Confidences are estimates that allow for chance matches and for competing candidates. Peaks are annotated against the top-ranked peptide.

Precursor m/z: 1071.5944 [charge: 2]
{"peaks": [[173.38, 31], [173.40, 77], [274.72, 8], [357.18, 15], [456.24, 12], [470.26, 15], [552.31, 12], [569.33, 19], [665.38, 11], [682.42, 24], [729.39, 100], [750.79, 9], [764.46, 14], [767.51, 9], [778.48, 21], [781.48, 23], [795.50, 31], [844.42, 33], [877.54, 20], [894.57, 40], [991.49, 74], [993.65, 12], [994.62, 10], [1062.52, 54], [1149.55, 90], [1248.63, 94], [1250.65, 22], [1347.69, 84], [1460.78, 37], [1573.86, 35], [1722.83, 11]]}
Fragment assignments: 729.39 y6, 1248.63 y11, 1149.55 y10, 1347.69 y12, 991.49 y8, 1062.52 y9, 894.57 b8, 1460.78 y13, 1573.86 y14, 844.42 y7, 795.50 b7, 682.42 b6, 778.48 b7-17, 877.54 b8-17, 569.33 b5, 470.26 b4, 357.18 b3, 456.24 NELV internal, 552.31 b5-17, 665.38 b6-17, 767.51 a7
Proposed peptide: LNELVLLVVSAFDPSLEQR, very high, 99%
Elemental formula: C97H160N24O30
Calculated mass: 2141.1732 Da
Intensity explained: 79%
Bonds covered: 11 of 18
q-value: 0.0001
Protein: TIGR04255 family protein (FEAC_19990, A0A0D8FTL0)
Organism: Ferrimicrobium acidiphilum

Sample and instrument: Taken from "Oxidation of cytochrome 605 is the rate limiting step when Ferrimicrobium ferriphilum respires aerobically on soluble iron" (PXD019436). Sample species: Ferrimicrobium acidiphilum DSM 19497. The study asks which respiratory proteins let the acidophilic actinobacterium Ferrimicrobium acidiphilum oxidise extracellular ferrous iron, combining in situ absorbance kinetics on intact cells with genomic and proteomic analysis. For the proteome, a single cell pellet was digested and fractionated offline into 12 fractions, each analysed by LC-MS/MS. Recorded for this sample: run type: fraction series; strain: DSM 19497; material: cells; fraction: basic reverse phase fraction 09. The proteins were cleaved with trypsin. Peptides were fragmented with HCD and the spectra were recorded on Orbitrap Fusion.